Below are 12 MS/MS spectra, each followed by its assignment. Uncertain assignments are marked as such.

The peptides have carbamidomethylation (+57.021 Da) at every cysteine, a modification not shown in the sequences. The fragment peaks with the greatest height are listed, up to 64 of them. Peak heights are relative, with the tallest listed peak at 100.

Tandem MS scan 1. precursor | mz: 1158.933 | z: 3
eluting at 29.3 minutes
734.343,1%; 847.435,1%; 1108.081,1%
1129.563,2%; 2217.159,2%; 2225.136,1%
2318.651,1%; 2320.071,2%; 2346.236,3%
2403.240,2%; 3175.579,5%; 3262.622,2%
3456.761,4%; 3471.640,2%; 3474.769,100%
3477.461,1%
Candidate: VLSPAECPQLRPPGAAVATTSLEGPQLSQESQR
How sure: tentative
Close rivals: none in contention
Peaks accounted for: 3474.769 p, 3175.579 y30, 2346.236 b23, 1129.563 y10, 2217.159 b22, 3262.622 y31, 2403.240 b24, 847.435 y7, 734.343 y6

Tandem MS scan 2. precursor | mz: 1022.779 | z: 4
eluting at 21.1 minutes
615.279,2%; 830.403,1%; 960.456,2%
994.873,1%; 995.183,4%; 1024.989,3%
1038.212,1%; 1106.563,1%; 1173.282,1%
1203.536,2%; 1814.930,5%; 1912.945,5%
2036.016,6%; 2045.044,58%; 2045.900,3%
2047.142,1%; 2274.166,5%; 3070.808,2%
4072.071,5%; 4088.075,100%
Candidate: KDVNDTASFKPPEVASKPPGASLAGPKPVPQSQFSEHDK
How sure: tentative
Close rivals: none in contention
Peaks accounted for: 4088.075 p, 1814.930 b17, 2274.166 y22, 995.183 b30+++, 615.279 y5, 960.456 b9-H2O, 1106.563 b10, 994.873 y29+++

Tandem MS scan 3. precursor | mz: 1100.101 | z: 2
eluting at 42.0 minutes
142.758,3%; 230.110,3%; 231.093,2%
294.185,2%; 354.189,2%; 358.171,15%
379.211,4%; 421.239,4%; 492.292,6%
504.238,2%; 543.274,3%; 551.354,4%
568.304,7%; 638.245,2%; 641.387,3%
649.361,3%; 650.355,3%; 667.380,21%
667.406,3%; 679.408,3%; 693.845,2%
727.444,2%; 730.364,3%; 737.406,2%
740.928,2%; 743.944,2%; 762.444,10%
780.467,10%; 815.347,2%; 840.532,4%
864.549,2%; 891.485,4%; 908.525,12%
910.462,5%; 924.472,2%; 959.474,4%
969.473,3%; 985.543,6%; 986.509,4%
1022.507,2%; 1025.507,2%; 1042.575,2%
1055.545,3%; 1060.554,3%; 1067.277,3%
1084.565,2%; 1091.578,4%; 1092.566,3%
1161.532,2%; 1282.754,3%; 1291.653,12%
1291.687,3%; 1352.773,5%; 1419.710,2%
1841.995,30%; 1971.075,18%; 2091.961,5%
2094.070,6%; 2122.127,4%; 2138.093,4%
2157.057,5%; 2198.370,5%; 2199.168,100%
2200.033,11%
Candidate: TQQPLVLQGPLDCGSLLGFR
How sure: fairly confident
Close rivals: none in contention
Modified residues: only the fixed ones
Chemical formula: C97H159N27O29S
Explained intensity: 62%
Protein match: Serine incorporator 2 (Serinc2, Q8K0E7)
Peaks accounted for: 2199.168 p, 1841.995 y17, 667.380 b6, 358.171 b3, 908.525 b8, 1291.653 y12, 762.444 b7-H2O, 780.467 b7, 568.304 b5, 985.543 y18++, 492.292 y4, 379.211 y3, 891.485 b8-NH3, 551.354 internal-PLVLQ, 1091.578 p-NH3++, 650.355 b6-NH3, 230.110 b2, 649.361 b6-H2O, 1419.710 y13

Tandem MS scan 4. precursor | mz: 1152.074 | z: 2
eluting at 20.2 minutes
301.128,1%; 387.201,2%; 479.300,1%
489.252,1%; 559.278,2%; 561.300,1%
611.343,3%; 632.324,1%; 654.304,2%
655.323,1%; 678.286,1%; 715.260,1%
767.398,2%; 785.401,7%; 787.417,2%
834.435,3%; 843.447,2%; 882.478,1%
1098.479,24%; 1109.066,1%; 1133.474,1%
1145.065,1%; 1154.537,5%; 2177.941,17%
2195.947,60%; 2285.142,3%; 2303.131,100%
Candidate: LPVSVDSSPPTAGSSSTTASNVNK
How sure: tentative
Close rivals: none in contention
Peaks accounted for: 2303.131 p, 785.401 b8, 834.435 y8, 611.343 b6, 767.398 b8-H2O, 654.304 y14-NH3++, 561.300 y5, 632.324 y6

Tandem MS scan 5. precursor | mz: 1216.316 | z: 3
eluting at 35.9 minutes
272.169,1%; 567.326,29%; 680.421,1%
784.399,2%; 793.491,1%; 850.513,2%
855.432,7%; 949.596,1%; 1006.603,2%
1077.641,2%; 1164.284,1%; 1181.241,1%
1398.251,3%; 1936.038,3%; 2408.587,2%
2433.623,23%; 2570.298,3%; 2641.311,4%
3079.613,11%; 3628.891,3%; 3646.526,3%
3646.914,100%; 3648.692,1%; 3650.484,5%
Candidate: RLEDQAAAPSSGGLGSLTPSAAGSTSSLAGVGLLPPTPR
How sure: fairly confident
Close rivals: none in contention
Modified residues: none
Chemical formula: C155H260N46O55
Explained intensity: 75%
Protein match: KN motif and ankyrin repeat domain-containing protein 2 (Kank2, Q8BX02)
Peaks accounted for: 3646.914 p, 567.326 y5, 855.432 b8, 2641.311 b29, 2570.298 b28, 1936.038 y21, 850.513 y8, 1077.641 y11, 784.399 b7, 1006.603 y10, 680.421 y6, 793.491 y7, 949.596 y9, 272.169 y2

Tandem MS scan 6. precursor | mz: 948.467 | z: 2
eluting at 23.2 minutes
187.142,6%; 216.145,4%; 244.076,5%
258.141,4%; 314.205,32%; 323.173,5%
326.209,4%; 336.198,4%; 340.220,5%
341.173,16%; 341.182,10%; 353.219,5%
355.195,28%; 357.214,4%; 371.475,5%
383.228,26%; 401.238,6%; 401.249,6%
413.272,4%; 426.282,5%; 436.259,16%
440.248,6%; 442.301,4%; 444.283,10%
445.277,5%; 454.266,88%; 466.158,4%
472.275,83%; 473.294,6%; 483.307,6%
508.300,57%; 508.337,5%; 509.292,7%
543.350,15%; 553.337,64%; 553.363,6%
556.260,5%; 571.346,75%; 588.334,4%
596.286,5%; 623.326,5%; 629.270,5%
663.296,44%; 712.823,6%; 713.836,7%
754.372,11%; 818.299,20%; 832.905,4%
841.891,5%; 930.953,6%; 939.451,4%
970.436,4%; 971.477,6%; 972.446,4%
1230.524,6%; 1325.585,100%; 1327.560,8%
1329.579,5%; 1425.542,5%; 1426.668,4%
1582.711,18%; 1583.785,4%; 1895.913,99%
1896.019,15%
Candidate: TLVSAVPEESEMDPHVR
How sure: confident
Close rivals: none in contention
Modified residues: none
Chemical formula: C80H130N22O29S
Explained intensity: 75%
Protein match: Dedicator of cytokinesis protein 7 (Dock7, Q8R1A4)
Peaks accounted for: 1325.585 y11, 1895.913 p, 454.266 b5-H2O, 472.275 b5, 571.346 b6, 553.337 b6-H2O, 508.300 y4, 663.296 y11++, 314.205 b3, 355.195 internal-SAVP, 383.228 b4-H2O, 1582.711 y14, 543.350 a6, 754.372 y6, 444.283 a5, 401.238 b4, 187.142 a2, 712.823 y12++, 623.326 y5, 357.214 internal-VSAV, 939.451 p-H2O++, 970.436 y8

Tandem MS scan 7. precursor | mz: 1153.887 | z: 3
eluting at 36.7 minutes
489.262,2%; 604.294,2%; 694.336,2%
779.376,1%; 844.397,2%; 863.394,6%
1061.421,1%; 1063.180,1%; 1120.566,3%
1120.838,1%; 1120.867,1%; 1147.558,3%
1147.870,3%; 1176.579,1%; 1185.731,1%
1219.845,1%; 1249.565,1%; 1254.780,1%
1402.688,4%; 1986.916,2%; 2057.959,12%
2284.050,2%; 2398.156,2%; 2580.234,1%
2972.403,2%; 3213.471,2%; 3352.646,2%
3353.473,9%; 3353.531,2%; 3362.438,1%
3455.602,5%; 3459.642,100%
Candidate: VASFCTLTDLQHGQELEGAPELSLCVDPTSGK
How sure: fairly confident
Close rivals: none in contention
Modified residues: only the fixed ones
Chemical formula: C147H235N39O53S2
Explained intensity: 77%
Protein match: Signal-induced proliferation-associated 1-like protein 2 (Sipa1l2, Q80TE4)
Peaks accounted for: 3459.642 p, 2057.959 b19, 863.394 y8, 1402.688 y13, 1147.870 p-H2O+++, 1986.916 b18, 489.262 y5, 2284.050 b21, 844.397 b15++, 604.294 y6, 779.376 b7, 1120.867 y31+++, 2580.234 y24, 1176.579 y11

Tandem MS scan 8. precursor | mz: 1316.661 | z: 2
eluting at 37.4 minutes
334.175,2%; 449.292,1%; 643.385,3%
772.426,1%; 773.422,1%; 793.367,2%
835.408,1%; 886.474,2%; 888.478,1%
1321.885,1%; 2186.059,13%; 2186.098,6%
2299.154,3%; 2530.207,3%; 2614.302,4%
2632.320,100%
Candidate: SFVLPVENPQDVSSQVISESSEVR
How sure: fairly confident
Close rivals: none in contention
Modified residues: none
Chemical formula: C113H182N30O42
Explained intensity: 87%
Protein match: Crystallin beta-gamma domain containing 1 (Crybg1, A0A0G2JG52)
Peaks accounted for: 2632.320 p, 2186.059 y20, 2299.154 y21, 643.385 b6, 334.175 b3, 886.474 b8, 793.367 y7, 772.426 b7

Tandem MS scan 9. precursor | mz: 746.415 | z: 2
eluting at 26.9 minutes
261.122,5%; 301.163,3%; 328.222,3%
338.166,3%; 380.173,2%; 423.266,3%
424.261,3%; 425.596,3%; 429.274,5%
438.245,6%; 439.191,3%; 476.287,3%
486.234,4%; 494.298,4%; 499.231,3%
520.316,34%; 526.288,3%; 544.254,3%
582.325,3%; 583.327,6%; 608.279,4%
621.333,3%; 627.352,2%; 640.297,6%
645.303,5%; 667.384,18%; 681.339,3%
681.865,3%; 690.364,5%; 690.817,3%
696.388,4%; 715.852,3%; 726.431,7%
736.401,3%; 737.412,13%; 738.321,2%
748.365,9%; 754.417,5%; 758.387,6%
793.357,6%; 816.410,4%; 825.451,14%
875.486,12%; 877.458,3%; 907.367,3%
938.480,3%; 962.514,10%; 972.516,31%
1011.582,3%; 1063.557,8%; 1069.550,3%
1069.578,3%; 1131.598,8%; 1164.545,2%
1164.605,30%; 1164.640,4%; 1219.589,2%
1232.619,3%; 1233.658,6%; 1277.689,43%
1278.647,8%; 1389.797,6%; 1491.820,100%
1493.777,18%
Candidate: TILTTSHAFPYIK
How sure: confident
Close rivals: none in contention
Modified residues: none
Chemical formula: C71H110N16O19
Explained intensity: 66%
Protein match: Dedicator of cytokinesis protein 7 (Dock7, Q8R1A4)
Peaks accounted for: 1491.820 p, 1277.689 y11, 520.316 y4, 972.516 b9, 1164.605 y10, 667.384 y5, 825.451 b8, 737.412 p-H2O++, 875.486 y7, 962.514 y8, 1063.557 y9, 438.245 y7++, 754.417 b7, 261.122 internal-PY, 429.274 b4, 1069.578 b10, 1232.619 b11, 423.266 y3, 736.401 b7-H2O, 526.288 b10-H2O++, 328.222 b3

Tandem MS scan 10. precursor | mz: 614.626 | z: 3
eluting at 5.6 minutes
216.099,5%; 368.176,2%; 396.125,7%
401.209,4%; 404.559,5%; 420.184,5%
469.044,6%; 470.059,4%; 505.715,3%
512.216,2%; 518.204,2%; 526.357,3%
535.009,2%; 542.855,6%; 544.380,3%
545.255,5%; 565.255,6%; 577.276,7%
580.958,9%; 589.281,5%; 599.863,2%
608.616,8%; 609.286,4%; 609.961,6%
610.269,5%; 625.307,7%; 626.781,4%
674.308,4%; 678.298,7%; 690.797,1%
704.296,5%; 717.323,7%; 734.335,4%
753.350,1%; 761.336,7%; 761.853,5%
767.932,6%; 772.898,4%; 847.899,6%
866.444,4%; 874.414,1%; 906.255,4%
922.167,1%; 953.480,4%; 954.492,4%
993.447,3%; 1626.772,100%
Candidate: NTPSQHSHSIQHSPER
How sure: fairly confident
Close rivals: none in contention
Modified residues: none
Chemical formula: C75H116N28O27
Explained intensity: 53%
Protein match: Bcl-2-associated transcription factor 1 (Bclaf1, Q8K019)
Peaks accounted for: 1626.772 y14, 608.616 p-H2O+++, 761.336 b14-NH3++, 625.307 y5, 216.099 b2, 589.281 y10++, 545.255 b10++, 734.335 b7-H2O, 866.444 y7, 609.286 b11++, 953.480 y8, 401.209 y3, 368.176 y6-H2O++, 753.350 y6

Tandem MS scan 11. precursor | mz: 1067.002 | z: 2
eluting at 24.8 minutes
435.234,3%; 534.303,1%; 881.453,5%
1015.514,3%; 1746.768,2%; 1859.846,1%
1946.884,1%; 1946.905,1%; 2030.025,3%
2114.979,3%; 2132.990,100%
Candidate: VSSLGYGSGFCHPSYVPYR
How sure: fairly confident
Close rivals: none in contention
Modified residues: only the fixed ones
Chemical formula: C97H137N25O28S
Explained intensity: 92%
Protein match: Keratin-associated protein (Krtap13-1, Q8K198)
Peaks accounted for: 2132.990 p, 881.453 y7, 435.234 y3, 1746.768 y15, 534.303 y4, 1859.846 y16, 1946.884 y17

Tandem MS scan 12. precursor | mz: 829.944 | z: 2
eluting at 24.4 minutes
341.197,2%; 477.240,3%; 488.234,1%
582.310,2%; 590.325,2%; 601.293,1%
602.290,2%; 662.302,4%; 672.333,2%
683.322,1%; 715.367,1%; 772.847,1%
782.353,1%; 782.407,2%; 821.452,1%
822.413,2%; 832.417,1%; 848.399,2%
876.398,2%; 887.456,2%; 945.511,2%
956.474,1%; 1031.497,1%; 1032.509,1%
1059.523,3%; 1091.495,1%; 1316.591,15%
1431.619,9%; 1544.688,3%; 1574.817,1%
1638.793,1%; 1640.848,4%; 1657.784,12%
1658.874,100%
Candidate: KEVEDLNQLLSSQR
How sure: fairly confident
Close rivals: none in contention
Modified residues: none
Chemical formula: C69H119N21O26
Explained intensity: 58%
Protein match: Centrosomal protein of 55 kDa (Cep55, Q8BT07)
Peaks accounted for: 1658.874 p, 477.240 y4, 945.511 y8, 590.325 y5, 956.474 b8, 601.293 b5

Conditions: This sample is of Mus musculus origin. Conditions of this sample: material: bone marrow myeloma cells; treatment: immunoprecipitation with anti-YBX1 antibody; extract: YBX1 immunoprecipitate, in-gel trypsin digest. Digestion enzyme: trypsin. The spectra come from Q Exactive HF, and fragmentation was by CID.